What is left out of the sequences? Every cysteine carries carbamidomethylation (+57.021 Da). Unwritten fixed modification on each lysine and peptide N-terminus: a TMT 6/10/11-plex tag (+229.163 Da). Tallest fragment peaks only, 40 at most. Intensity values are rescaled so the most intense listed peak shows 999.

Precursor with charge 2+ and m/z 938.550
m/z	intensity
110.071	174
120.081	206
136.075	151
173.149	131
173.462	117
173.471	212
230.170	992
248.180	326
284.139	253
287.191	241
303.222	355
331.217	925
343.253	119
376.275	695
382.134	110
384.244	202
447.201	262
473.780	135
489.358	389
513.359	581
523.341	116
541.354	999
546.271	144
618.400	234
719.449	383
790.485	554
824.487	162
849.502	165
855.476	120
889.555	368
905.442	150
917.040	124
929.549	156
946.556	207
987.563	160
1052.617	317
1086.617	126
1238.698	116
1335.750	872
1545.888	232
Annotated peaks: y1 = 376.275; y2 = 489.358; y3 = 618.400; y4 = 719.449; y5 = 790.485; y6 = 889.555; y7 = 1052.617; y8 = 1238.698; y9 = 1335.750; y11 = 1545.888; b1 = 331.217; b3 = 541.354; b5 = 824.487; b7 = 1086.617; b3-H2O = 523.341; a1 = 303.222; a3 = 513.359; parent-H2O 2+ = 929.549; int PW = 284.139; int PWY = 447.201; int PWYV = 546.271; immonium Y = 136.075; intact tag = 230.170
ID: TPIPWYVATEIK (99%)
Molecular formula: C85[13C]8H144N16[15N]2O22

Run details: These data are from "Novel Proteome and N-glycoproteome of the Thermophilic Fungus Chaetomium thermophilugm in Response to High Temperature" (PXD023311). The biological material was derived from Thermochaetoides thermophila. Conditions of this sample: strain: CGMCC 3.17990; material: mycelium; medium: CCM medium; time: 3 days growth; temperature: 30, 50 and 55 °C mixed in one TMT set; fraction: 18. The protein sample was treated with trypsin for digestion. Spectra were recorded on Q Exactive Plus using HCD fragmentation.